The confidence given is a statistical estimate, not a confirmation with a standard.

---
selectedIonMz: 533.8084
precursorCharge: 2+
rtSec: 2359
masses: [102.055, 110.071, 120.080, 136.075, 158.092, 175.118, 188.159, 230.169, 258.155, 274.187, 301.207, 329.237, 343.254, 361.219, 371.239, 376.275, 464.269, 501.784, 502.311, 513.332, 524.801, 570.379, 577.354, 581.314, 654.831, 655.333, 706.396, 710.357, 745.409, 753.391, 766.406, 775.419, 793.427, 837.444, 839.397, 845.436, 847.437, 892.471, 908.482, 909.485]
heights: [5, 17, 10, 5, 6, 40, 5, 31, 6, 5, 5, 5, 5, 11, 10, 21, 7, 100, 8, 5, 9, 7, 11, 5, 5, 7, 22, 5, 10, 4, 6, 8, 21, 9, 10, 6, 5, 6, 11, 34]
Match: (tmt)-AYLESVR (0.99)
PTMs: a TMT 6/10/11-plex tag on the N-terminus
Monoisotopic mass: 1065.6021 Da
Precursor mass error: +0.1 ppm
Backbone bonds with an ion: 6 of 6
Measured neutral mass: 1065.602 Da
Order not shown by the fragments: none
What each peak is:
102.055,imm E
136.075,imm Y
158.092,y1-NH3
175.118,y1
230.169,intact tag
274.187,y2
301.207,b1
361.219,y3
464.269,b2
524.801,parent-H2O++
577.354,b3
706.396,b4
766.406,y6
775.419,b5-H2O
793.427,b5

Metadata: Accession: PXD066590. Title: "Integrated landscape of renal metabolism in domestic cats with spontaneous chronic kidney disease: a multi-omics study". The sample was obtained from Felis catus. The sample: material: kidney cortex. Proteins were proteolysed with trypsin. The peptides were measured on Orbitrap Fusion Lumos.